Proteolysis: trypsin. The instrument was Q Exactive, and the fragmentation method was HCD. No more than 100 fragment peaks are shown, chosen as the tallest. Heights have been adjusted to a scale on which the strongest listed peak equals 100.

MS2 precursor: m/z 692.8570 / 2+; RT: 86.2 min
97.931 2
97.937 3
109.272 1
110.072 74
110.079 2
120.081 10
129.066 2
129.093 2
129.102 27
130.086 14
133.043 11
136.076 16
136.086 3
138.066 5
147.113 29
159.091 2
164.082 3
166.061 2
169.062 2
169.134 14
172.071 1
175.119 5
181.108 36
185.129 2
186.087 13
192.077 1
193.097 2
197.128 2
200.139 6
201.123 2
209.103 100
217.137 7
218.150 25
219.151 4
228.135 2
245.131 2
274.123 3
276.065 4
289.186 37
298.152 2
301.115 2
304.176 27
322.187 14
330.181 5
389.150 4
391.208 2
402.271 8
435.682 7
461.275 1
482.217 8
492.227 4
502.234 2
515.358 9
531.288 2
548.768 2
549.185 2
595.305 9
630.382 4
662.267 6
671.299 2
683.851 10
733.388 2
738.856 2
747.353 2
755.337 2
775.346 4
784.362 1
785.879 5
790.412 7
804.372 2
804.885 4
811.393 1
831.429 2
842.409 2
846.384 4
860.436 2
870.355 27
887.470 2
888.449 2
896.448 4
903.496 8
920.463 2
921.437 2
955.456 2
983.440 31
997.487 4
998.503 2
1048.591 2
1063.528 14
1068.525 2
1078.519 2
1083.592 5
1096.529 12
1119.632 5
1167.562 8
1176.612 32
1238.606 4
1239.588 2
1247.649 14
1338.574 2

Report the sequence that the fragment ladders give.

The precursor m/z of 692.8570 at charge 2+ translates to a neutral mass of 1383.699 Da.

y ladder, read from the C-terminal end, beginning with water plus a proton (19.018):
y1 147.113: +128.095 = K
y2 218.150: +71.037 = A
y3 289.186: +71.036 = A
y4 402.271: +113.085 = L/I
y5 515.358: +113.087 = L/I
y6 630.382: +115.024 = D
y7 790.412: +160.030 = C(+57.02)
y8 903.496: +113.084 = L/I
y9 1063.528: +160.032 = C(+57.02)
y10 1176.612: +113.084 = L/I
y11 1247.649: +71.037 = A
Between the last y ion and the whole peptide (MH+): 137.06 = H

b ions in order from the N-terminus, measured from a proton (1.007):
b2 209.103: +208.096 = a gap (could be A + H, in either order)
b3 322.187: +113.084 = L/I
b4 482.217: +160.030 = C(+57.02)
b5 595.305: +113.088 = L/I
b6 755.337: +160.032 = C(+57.02)
b7 870.355: +115.018 = D
b8 983.440: +113.085 = L/I
b9 1096.529: +113.089 = L/I
b10 1167.562: +71.033 = A
b11 1238.606: +71.044 = A
From the end of the b ladder to the whole peptide (MH+, less water): 128.09 = K

matched_peptide = HALC[Carbamidomethyl]LC[Carbamidomethyl]DLIAAK; calculated_mass = 1383.700 Da. The ladders do not distinguish L from I.

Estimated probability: 99%
Matched peaks: 110.072 (Imm-H), 129.102 (y1-H2O), 130.086 (y1-NH3), 133.043 (Imm-C(cam)), 147.113 (y1), 181.108 (a2), 185.129 (int. AL), 200.139 (y2-H2O), 201.123 (y2-NH3), 209.103 (b2), 218.150 (y2), 274.123 (int. LC[Carbamidomethyl]), 276.065 (int. C[Carbamidomethyl]D), 289.186 (y3), 304.176 (b3-H2O), 322.187 (b3), 389.150 (int. LC[Carbamidomethyl]D), 402.271 (y4), 435.682 (b7^2), 482.217 (b4), 492.227 (b8^2), 502.234 (int. LC[Carbamidomethyl]DL), 515.358 (y5), 548.768 (b9^2), 595.305 (b5), 630.382 (y6), 683.851 (p-H2O^2), 755.337 (b6), 790.412 (y7), 870.355 (b7), 903.496 (y8), 983.440 (b8), 1063.528 (y9), 1078.519 (b9-H2O), 1096.529 (b9), 1167.562 (b10), 1176.612 (y10), 1238.606 (b11), 1247.649 (y11)